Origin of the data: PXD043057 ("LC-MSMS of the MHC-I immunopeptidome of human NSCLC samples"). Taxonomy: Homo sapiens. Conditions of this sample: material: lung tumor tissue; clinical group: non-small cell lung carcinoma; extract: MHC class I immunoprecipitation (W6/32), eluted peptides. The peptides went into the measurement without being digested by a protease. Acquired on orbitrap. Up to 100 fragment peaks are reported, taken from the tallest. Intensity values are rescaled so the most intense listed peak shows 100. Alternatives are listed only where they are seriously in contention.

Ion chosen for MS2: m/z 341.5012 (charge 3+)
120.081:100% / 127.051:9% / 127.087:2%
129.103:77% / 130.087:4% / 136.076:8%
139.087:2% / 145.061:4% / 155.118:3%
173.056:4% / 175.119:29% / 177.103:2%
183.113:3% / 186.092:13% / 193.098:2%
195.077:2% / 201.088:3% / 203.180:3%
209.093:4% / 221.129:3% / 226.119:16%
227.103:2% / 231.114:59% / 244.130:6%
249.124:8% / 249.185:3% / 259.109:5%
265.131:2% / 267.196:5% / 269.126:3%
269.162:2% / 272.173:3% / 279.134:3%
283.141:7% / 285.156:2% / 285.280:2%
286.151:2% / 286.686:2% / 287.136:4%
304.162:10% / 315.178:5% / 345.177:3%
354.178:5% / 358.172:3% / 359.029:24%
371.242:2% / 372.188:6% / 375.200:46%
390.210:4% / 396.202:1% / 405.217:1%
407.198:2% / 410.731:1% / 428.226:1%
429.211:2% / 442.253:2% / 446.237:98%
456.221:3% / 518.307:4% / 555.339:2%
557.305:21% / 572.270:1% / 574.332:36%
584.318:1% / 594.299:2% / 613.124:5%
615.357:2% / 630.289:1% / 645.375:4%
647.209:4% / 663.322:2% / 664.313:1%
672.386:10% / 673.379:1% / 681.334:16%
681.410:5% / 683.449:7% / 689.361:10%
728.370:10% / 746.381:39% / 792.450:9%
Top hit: EFGDKAAER - 99%
Modified residues: none; Bond coverage: 7 of 8; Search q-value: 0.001; Order not fixed by the main ion series: E1-F2
Ion assignments:
175.12  y1
304.16  y2
375.20  y3
446.24  y4
574.33  y5
689.36  y6
746.38  y7
286.15  y2-H2O
287.14  y2-NH3
358.17  y3-NH3
428.23  y4-H2O
429.21  y4-NH3
557.31  y5-NH3
728.37  y7-H2O
259.11  b2-H2O
630.29  b6-H2O
249.12  a2
145.06  int GD-CO
173.06  int GD
201.09  int AE
244.13  int DK
372.19  int GDKA
120.08  imm. F